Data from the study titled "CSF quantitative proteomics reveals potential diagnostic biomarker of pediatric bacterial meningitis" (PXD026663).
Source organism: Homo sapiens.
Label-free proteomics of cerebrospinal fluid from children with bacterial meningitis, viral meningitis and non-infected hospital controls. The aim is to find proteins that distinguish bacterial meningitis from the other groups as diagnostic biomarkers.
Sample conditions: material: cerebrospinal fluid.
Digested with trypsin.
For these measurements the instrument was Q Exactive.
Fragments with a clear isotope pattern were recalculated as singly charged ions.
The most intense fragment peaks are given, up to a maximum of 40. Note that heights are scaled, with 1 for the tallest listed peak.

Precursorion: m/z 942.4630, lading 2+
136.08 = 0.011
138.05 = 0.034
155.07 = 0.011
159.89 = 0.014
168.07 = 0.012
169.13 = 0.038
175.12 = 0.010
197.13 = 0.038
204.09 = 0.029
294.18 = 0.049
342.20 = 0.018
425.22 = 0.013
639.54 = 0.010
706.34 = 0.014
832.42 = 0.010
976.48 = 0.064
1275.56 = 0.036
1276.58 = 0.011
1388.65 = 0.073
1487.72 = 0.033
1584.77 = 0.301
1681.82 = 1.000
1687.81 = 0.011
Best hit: TTPPVLD[-18.0106]SDGSFFLYSR (unlikely, 35%) or TTPPVLDSD[-18.0106]GSFFLYSR (unlikely, 35%) or TTPPVLDS[-18.0106]DGSFFLYSR (unlikely, 15%)
Protein: Immunoglobulin heavy constant gamma 4 (IGHG4, P01861); Taxon: Homo sapiens; Neutral mass: 1882.911 Da
Ions assigned for the leading candidate:
y15 1681.82
y14 1584.77
y12 1388.65
y8 976.48
int PPV 294.18
int PV-CO 169.13
int PV 197.13
y11 1275.56
y13 1487.72
y3 425.22
Imm-Y 136.08
y15-H2O++ 832.42
y1 175.12